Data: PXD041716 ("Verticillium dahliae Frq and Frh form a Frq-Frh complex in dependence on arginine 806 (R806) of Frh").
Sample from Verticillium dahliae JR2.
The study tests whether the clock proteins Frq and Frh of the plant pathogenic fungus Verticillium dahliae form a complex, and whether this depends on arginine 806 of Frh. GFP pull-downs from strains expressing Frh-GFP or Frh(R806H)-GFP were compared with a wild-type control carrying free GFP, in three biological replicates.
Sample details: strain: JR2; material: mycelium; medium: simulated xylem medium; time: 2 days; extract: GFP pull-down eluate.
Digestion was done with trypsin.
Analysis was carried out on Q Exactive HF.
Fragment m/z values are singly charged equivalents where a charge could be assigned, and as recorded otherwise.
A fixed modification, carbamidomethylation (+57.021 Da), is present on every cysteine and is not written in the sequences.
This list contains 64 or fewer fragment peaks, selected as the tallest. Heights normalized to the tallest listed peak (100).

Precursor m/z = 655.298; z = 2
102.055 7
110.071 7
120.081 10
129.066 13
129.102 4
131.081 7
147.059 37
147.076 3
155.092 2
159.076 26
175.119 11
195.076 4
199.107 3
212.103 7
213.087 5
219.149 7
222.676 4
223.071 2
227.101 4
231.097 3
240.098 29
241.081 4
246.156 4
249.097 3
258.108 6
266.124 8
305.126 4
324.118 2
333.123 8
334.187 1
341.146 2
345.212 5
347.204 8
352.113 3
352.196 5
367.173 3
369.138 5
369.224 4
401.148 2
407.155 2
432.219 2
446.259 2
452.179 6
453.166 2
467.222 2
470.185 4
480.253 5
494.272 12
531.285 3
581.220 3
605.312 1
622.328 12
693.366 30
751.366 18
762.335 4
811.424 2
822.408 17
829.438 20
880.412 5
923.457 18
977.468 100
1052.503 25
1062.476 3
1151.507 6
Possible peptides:
#1 EQETEAQFTAR	0.90
Formula: C54H84N16O22; Calculated monoisotopic mass: 1308.5946 Da; Explained intensity: 35%; Bond coverage: 9 of 10; Protein's organism: Verticillium dahliae; Residues the ladder does not order: E1-Q2
Fragment assignments:
175.119: y1 +R
246.156: y2 +A
347.204: y3 +T
494.272: y4 +F
622.328: y5 +Q
693.366: y6 +A
822.408: y7 +E
923.457: y8 +T
1052.503: y9 +E
258.108: b2 +EQ
240.098: b2-H2O
241.081: b2-NH3
369.138: b3-H2O
470.185: b4-H2O
102.055: a1
120.081: F immonium